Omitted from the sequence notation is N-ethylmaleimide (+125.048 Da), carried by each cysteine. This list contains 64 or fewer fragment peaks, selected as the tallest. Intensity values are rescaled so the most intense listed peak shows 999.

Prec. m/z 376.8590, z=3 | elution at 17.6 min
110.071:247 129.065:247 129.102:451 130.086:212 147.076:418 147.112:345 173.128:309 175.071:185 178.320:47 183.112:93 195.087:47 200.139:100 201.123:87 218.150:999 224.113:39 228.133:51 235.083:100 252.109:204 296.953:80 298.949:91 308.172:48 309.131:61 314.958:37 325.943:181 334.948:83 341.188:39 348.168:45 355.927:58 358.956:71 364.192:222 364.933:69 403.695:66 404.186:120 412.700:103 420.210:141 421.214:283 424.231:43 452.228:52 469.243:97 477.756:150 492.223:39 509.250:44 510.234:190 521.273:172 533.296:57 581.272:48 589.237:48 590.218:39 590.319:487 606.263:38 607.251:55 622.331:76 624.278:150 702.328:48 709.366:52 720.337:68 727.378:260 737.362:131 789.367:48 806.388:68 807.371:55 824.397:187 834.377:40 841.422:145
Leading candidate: SSINHGLSDAK - 99%
PTMs: none
Chemical formula: C46H77N15O18
Cleavages seen: 9 of 10
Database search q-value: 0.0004
Stretches of unproven order: S8-D9
Annotated peaks: Imm-H 110.07, y1-H2O 129.10, y1-NH3 130.09, a2 147.08, y1 147.11, b2 175.07, int(HG) 195.09, y2-H2O 200.14, y2-NH3 201.12, y2 218.15, int(NH-CO) 224.11, int(IN) 228.13, int(NH) 252.11, int(HGL) 308.17, int(NHG) 309.13, y7++ 364.19, y8-NH3++ 412.70, y4 420.21, y8++ 421.21, int(SINH) 452.23, y9-NH3++ 469.24, y9++ 477.76, y10++ 521.27, y5 533.30, y6 590.32, b7 709.37, y7 727.38, y8-NH3 824.40, y8 841.42

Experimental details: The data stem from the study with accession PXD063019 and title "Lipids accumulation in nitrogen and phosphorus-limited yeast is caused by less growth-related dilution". Species in the dataset: Yarrowia lipolytica and Rhodotorula toruloides. Cryomilled cells lysed in SDS, reduced, NEM-alkylated, methanol-chloroform precipitated, UPS2 spiked, LysC/trypsin digested, medium-pH reverse-phase fractionated into 24 fractions; label-free DDA on nLC-1200 with Orbitrap Fusion Lumos, 90-min gradient. Recorded for this sample: strain: IFO0880; material: cells; method: label-free data-dependent acquisition, Orbitrap Fusion Lumos. enzyme=trypsin. Ion dissociation was performed by HCD.